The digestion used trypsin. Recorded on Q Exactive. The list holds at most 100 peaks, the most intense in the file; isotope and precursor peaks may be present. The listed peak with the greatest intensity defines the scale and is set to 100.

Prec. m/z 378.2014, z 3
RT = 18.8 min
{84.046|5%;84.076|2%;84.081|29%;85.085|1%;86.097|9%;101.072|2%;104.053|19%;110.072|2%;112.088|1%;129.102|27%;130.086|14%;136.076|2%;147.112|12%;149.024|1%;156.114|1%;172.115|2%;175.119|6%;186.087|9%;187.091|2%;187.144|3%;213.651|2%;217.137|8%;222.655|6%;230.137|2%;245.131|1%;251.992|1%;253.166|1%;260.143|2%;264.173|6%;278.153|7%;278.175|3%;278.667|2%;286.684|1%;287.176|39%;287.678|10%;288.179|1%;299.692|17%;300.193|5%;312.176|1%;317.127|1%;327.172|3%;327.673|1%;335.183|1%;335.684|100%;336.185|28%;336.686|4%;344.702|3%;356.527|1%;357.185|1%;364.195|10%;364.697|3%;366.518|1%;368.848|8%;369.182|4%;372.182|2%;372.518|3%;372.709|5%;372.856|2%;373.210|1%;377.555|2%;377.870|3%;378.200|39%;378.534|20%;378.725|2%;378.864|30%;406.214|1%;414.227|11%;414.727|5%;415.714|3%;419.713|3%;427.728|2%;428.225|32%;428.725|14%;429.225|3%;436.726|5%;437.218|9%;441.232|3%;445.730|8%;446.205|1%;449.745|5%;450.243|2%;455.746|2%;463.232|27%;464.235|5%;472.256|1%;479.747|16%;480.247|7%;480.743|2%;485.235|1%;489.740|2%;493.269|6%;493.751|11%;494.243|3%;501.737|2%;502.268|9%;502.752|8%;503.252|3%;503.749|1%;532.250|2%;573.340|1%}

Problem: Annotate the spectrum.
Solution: 147.112 -> y1 | 278.153 -> y2 | 406.214 -> y3 | 463.232 -> y4 | 213.651 -> b3++ | 335.684 -> b5++ | 364.195 -> b6++ | 428.225 -> b7++ | 129.102 -> y1-H2O | 130.086 -> y1-NH3 | 260.143 -> y2-H2O | 446.205 -> y4-NH3 | 501.737 -> y8-NH3++ | 253.166 -> b2-NH3 | 327.172 -> b5-NH3++ | 419.713 -> b7-NH3++ | 485.235 -> b8-NH3++ | 378.200 -> precursor+++ | 186.087 -> GQ internal | 317.127 -> GQM internal | 84.046 -> Imm-E-H2O | 84.081 -> Imm-K-NH3 | 86.097 -> Imm-L/I | 101.072 -> Imm-Q | 104.053 -> Imm-M | 112.088 -> Imm-R-NH3 | 85.085 -> Imm-K-NH3 isotope | 187.091 -> GQ internal isotope | 327.673 -> b5-NH3++ isotope | 336.185 -> b5++ isotope | 336.686 -> b5++ 2nd isotope | 364.697 -> b6++ isotope | 378.534 -> precursor+++ isotope | 428.725 -> b7++ isotope | 429.225 -> b7++ 2nd isotope | 464.235 -> y4 isotope

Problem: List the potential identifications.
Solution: LRREN(+0.98)GQMK
P(correct): 0.99

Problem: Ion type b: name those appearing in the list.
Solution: b3, b5, b6 and b7.

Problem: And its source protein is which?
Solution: Small kinetochore-associated protein (KNSTRN, Q9Y448, Homo sapiens), residues 141 to 149.

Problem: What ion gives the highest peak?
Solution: Ion: b5++. m/z: 335.684. Corresponds to the first 5 residues (LRREN), charge 2+.

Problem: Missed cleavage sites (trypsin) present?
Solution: 2 in total, after R2 and R3.